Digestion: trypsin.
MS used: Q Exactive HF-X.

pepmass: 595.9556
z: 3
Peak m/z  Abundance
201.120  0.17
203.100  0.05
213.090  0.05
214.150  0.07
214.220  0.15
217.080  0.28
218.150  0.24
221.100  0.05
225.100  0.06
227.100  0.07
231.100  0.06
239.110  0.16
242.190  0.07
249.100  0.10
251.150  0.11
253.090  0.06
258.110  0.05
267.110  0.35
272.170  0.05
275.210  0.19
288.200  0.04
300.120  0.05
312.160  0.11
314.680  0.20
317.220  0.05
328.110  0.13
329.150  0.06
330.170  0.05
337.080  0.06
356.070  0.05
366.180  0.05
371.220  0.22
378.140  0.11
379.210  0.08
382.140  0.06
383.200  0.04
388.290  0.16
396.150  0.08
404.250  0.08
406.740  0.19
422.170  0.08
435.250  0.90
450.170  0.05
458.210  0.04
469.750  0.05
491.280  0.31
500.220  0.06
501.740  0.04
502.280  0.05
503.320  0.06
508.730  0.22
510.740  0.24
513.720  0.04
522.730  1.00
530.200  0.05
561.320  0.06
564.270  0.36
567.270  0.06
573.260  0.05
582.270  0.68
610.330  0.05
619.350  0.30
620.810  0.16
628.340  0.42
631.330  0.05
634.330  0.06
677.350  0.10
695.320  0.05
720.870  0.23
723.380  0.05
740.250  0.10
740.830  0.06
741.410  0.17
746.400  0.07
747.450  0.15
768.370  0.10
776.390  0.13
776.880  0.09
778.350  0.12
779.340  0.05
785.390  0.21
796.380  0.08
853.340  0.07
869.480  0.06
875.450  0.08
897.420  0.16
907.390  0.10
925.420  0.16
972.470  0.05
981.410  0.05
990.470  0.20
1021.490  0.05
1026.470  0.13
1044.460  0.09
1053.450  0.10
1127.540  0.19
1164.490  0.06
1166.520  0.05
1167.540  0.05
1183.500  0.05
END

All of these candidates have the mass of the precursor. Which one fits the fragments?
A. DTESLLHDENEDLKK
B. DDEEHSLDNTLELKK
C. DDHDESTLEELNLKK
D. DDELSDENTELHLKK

A = DTESLLHDENEDLKK. Count the b and y ions that match: 14 for A, 2 for B, 2 for C and 2 for D.

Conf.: 0.99
Explained peaks: 217.080 = b2, 275.210 = y2, 328.110 = b3-H2O, 388.290 = y3, 503.320 = y4, 564.270 = y9²⁺, 620.810 = y10²⁺, 677.350 = y11²⁺, 720.870 = y12²⁺, 746.400 = y6, 776.390 = y13-H2O²⁺, 776.880 = y13-NH3²⁺, 785.390 = y13²⁺, 796.380 = b7, 875.450 = y7, 972.470 = y8-H2O, 990.470 = y8, 1127.540 = y9